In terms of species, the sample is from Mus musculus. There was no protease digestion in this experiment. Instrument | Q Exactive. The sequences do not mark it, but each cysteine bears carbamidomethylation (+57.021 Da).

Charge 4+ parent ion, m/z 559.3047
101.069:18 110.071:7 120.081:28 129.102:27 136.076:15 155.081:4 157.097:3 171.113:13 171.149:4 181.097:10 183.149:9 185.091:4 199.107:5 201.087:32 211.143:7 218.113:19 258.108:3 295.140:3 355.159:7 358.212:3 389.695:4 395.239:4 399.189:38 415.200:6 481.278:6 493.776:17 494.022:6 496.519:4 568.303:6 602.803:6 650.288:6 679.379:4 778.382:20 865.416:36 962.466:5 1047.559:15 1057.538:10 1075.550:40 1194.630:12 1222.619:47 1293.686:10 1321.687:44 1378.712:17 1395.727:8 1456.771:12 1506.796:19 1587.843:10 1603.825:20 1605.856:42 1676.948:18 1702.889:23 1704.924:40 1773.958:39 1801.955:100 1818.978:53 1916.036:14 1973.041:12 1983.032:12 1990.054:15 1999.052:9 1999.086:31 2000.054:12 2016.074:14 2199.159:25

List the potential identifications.
YDRNTKSPLFVGKVVNPTQA (near certain, 99%)

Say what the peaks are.
y(2) 218.113, b(5) 650.288, b(6) 778.382, b(6)(2+) 389.695, b(7) 865.416, b(8) 962.466, b(9) 1075.550, b(10) 1222.619, b(11) 1321.687, b(12) 1378.712, b(13) 1506.796, b(15) 1704.924, b(16) 1818.978, b(17) 1916.036, y(2)-17 201.087, y(4)-17 399.189, b(9)-18 1057.538, b(10)-18(2+) 602.803, b(16)-17 1801.955, b(18)-18 1999.086, b(18)-17 2000.054, a(9) 1047.559, a(10) 1194.630, a(11) 1293.686, a(15) 1676.948, int VG-28 129.102, int VG 157.097, int PT-28 171.113, int PT-18 181.097, int PL-28 183.149, int SP 185.091, int PT 199.107, int PL 211.143, int PLF 358.212, Imm-Q 101.069, Imm-F 120.081, Imm-Y 136.076